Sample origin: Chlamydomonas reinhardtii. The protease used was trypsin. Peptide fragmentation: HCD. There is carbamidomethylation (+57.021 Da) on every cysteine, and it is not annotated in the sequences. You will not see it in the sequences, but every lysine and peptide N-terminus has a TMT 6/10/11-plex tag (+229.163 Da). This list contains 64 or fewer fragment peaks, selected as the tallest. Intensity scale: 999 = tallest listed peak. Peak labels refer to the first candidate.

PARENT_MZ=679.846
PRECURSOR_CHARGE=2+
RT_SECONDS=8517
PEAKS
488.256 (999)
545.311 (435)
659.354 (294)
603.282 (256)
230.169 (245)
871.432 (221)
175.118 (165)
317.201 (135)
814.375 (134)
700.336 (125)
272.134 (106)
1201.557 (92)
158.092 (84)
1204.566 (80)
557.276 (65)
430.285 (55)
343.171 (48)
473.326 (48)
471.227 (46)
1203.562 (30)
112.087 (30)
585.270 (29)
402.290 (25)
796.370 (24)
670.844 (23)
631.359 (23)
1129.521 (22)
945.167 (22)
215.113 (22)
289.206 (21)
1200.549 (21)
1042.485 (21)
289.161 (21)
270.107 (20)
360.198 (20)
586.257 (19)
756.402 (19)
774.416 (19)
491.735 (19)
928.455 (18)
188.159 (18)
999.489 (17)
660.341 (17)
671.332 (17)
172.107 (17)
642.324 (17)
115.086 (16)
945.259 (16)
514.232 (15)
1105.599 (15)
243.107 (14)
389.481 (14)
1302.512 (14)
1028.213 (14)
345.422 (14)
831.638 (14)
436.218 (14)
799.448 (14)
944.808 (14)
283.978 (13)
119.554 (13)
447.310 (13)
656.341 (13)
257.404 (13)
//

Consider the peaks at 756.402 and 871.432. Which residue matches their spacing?
Gap 115.030: asparagine (N) with deamidation, residue mass 115.027.

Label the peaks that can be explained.
imm(R-17) 112.087, y1-17 158.092, y1 175.118, y2-17 215.113, whole tag 230.169, int. PN(deam)G 270.107, y3-17 272.134, y3 289.161, a1 289.206, b1 317.201, y4-17 343.171, y4 360.198, a2 402.290, b2 430.285, y6-17 471.227, y6 488.256, b3 545.311, y7-17 586.257, y7 603.282, a4 631.359, b4-17 642.324, b4 659.354, p-18(2+) 670.844, p-17(2+) 671.332, y8 700.336, b5 756.402, y9 814.375, b6 871.432, b7 928.455, b8 999.489, y11 1042.485

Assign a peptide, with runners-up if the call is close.
#1 SLDNPN(deam)GAAGGR (almost certain, 99%)